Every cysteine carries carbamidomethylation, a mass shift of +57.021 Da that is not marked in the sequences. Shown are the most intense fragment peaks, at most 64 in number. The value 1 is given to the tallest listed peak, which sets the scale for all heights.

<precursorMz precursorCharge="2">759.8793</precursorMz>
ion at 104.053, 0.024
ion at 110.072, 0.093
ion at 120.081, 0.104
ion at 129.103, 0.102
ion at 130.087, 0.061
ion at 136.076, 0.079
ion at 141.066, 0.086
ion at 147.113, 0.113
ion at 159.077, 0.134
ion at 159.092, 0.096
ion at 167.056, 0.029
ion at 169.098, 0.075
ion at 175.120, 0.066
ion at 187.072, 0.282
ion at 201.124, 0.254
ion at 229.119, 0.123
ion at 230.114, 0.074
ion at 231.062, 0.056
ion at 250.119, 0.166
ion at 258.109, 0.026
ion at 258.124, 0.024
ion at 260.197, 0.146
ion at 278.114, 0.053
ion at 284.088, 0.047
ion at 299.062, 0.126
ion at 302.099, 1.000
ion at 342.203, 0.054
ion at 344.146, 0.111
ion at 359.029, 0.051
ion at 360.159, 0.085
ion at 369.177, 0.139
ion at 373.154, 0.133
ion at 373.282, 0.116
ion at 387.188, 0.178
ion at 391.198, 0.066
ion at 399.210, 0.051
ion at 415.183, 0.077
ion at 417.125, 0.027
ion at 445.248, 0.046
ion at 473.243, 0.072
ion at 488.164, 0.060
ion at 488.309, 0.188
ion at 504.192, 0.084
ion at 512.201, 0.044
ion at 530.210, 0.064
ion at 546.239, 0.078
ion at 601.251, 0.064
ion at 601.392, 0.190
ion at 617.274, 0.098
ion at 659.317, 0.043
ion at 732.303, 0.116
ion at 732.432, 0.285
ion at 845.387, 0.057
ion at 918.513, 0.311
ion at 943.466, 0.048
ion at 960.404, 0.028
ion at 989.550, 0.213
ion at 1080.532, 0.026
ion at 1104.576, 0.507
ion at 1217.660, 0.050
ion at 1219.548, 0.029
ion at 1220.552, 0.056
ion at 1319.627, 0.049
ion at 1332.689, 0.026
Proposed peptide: ADDIDAWMLDILK (99%)
PTMs: none
Precursor error: +0.3 ppm
Cleavages seen: 11 of 12
From protein: Spectrin beta chain, non-erythrocytic 1 (SPTBN1, Q01082)
Position in protein: 753-765
Protein's organism: Homo sapiens
Explained peaks:
ion at 104.053, 0.024 imm(M)
ion at 110.072, 0.093 none
ion at 120.081, 0.104 none
ion at 129.103, 0.102 y1-H2O
ion at 130.087, 0.061 y1-NH3
ion at 136.076, 0.079 none
ion at 141.066, 0.086 none
ion at 147.113, 0.113 y1
ion at 159.077, 0.134 a2
ion at 159.092, 0.096 imm(W)
ion at 167.056, 0.029 none
ion at 169.098, 0.075 none
ion at 175.120, 0.066 none
ion at 187.072, 0.282 b2
ion at 201.124, 0.254 int. DI-CO
ion at 229.119, 0.123 int. DI
ion at 230.114, 0.074 none
ion at 231.062, 0.056 int. DD
ion at 250.119, 0.166 none
ion at 258.109, 0.026 none
ion at 258.124, 0.024 int. AW
ion at 260.197, 0.146 y2
ion at 278.114, 0.053 none
ion at 284.088, 0.047 b3-H2O
ion at 299.062, 0.126 none
ion at 302.099, 1.000 b3
ion at 342.203, 0.054 int. LDI
ion at 344.146, 0.111 int. DDI
ion at 359.029, 0.051 none
ion at 360.159, 0.085 int. MLD
ion at 369.177, 0.139 none
ion at 373.154, 0.133 int. DAW
ion at 373.282, 0.116 y3
ion at 387.188, 0.178 a4
ion at 391.198, 0.066 none
ion at 399.210, 0.051 none
ion at 415.183, 0.077 b4
ion at 417.125, 0.027 none
ion at 445.248, 0.046 none
ion at 473.243, 0.072 int. MLDI
ion at 488.164, 0.060 none
ion at 488.309, 0.188 y4
ion at 504.192, 0.084 int. DAWM
ion at 512.201, 0.044 b5-H2O
ion at 530.210, 0.064 b5
ion at 546.239, 0.078 int. WMLD
ion at 601.251, 0.064 b6
ion at 601.392, 0.190 y5
ion at 617.274, 0.098 none
ion at 659.317, 0.043 none
ion at 732.303, 0.116 none
ion at 732.432, 0.285 y6
ion at 845.387, 0.057 none
ion at 918.513, 0.311 y7
ion at 943.466, 0.048 none
ion at 960.404, 0.028 none
ion at 989.550, 0.213 y8
ion at 1080.532, 0.026 none
ion at 1104.576, 0.507 y9
ion at 1217.660, 0.050 y10
ion at 1219.548, 0.029 none
ion at 1220.552, 0.056 none
ion at 1319.627, 0.049 none
ion at 1332.689, 0.026 y11

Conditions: Sample source (organism): Homo sapiens. Sample conditions: material: kidney tissue; method: LC-MS/MS, Q Exactive HF. Method used for fragmentation: HCD.